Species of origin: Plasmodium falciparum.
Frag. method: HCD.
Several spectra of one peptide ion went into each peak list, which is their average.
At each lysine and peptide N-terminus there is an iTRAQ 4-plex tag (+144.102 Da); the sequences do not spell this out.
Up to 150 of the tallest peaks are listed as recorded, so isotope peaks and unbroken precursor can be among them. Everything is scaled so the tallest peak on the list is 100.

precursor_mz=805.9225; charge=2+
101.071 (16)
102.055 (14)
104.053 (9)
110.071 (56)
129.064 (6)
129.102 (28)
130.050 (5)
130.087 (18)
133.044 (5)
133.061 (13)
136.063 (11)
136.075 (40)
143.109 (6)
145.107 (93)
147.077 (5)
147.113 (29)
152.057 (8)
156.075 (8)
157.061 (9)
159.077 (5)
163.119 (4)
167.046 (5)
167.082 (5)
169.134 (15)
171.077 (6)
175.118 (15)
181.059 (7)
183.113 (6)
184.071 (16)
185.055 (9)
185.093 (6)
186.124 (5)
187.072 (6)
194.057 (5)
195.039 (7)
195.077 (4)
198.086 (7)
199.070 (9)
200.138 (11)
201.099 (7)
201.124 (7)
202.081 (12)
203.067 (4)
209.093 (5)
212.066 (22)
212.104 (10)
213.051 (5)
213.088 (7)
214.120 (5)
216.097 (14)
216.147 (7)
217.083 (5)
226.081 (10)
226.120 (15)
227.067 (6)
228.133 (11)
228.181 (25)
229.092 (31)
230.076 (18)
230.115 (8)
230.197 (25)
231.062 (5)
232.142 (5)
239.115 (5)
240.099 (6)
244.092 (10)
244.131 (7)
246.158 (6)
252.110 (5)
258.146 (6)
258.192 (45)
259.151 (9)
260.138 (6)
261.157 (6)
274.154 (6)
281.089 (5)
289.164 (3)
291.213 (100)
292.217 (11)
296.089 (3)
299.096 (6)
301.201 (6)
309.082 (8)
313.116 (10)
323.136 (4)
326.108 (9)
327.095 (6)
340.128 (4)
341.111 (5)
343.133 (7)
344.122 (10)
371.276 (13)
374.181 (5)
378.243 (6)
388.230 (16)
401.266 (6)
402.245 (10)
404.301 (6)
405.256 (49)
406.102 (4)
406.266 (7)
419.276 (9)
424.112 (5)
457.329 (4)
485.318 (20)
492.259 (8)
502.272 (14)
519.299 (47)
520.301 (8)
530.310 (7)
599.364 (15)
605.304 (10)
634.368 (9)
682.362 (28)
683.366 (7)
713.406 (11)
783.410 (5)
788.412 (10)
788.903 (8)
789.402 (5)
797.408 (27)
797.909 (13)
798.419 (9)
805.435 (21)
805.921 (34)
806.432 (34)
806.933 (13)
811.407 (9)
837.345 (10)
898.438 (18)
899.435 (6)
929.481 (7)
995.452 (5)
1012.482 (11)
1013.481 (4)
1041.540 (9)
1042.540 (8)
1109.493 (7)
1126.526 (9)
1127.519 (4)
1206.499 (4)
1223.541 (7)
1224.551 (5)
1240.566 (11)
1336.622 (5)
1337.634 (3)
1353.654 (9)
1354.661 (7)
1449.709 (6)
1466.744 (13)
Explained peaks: y1 (291.213) | y2 (405.256) | y3 (519.299) | y4 (682.362) | y5 (811.407) | y6 (898.438) | y7 (1012.482) | y8 (1126.526) | y9 (1240.566) | y10 (1353.654) | b1 (258.192) | b2 (371.276) | b3 (485.318) | b4 (599.364) | b5 (713.406) | b7 (929.481) | y2-NH3 (388.230) | y3-NH3 (502.272) | y7-NH3 (995.452) | y8-NH3 (1109.493) | y9-NH3 (1223.541) | y10-NH3 (1336.622) | b6-NH3 (783.410) | a1 (230.197) | a3 (457.329) | prec-NH3++ (797.408) | prec++ (805.921) | int. NNN (343.133) | immonium E (102.055) | immonium Y (136.075) | cleaved tag (145.107) | y1 M+1 (292.217) | y2 M+1 (406.266) | y3 M+1 (520.301) | y4 M+1 (683.366) | prec-NH3++ M+1 (797.909) | prec-NH3++ M+2 (798.419) | prec++ M+1 (806.432) | prec++ M+2 (806.933) | y6 M+1 (899.435) | y7 M+1 (1013.481) | y8 M+1 (1127.519) | y9-NH3 M+1 (1224.551) | y10-NH3 M+1 (1337.634) | y10 M+1 (1354.661)
Proposed peptide: LLNNNSEYNNK
Confidence in the match: firm
Next best: nothing close
PTMs: only the fixed ones | Cleavages seen: 10 of 10